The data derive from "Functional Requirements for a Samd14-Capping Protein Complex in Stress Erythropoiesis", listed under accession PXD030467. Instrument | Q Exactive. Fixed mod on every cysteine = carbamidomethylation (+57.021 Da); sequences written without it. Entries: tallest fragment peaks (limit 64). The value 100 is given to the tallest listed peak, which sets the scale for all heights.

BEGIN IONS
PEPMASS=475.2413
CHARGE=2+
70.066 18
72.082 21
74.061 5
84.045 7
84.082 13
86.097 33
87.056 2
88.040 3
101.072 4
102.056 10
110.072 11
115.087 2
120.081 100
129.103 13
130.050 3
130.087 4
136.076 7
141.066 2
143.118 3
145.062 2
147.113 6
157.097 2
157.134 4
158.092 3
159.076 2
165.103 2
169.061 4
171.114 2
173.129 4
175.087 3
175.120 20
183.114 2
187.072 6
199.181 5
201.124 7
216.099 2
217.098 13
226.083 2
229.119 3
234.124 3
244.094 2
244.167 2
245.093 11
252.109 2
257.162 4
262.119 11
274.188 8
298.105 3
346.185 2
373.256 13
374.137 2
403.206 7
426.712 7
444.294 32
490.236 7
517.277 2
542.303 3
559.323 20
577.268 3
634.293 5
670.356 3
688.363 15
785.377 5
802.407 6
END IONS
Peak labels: 72.082 imm. V, 84.045 imm. E-H2O, 87.056 imm. N, 102.056 imm. E, 120.081 imm. F, 143.118 int(AV-CO), 158.092 y_1-NH3, 159.076 int(N[Deamidated]A-CO), 171.114 int(AV), 175.120 y_1, 187.072 int(N[Deamidated]A), 216.099 int(NE-CO), 226.083 int(NE-H2O), 234.124 a_2, 244.094 int(NE), 245.093 b_2-NH3, 257.162 y_2-NH3, 262.119 b_2, 274.188 y_2, 373.256 y_3, 374.137 b_3-NH3, 444.294 y_4, 559.323 y_5, 670.356 y_6-H2O, 688.363 y_6, 785.377 y_7-NH3, 802.407 y_7
Candidate peptides:
1. FNEN[Deamidated]AVVR (99%)
Mods: deamidation on N4 | Theoretical neutral mass: 948.4665 Da | Explained intensity: 59% | Cleavages seen: 7 of 7 | Precursor neutral mass: 948.468 Da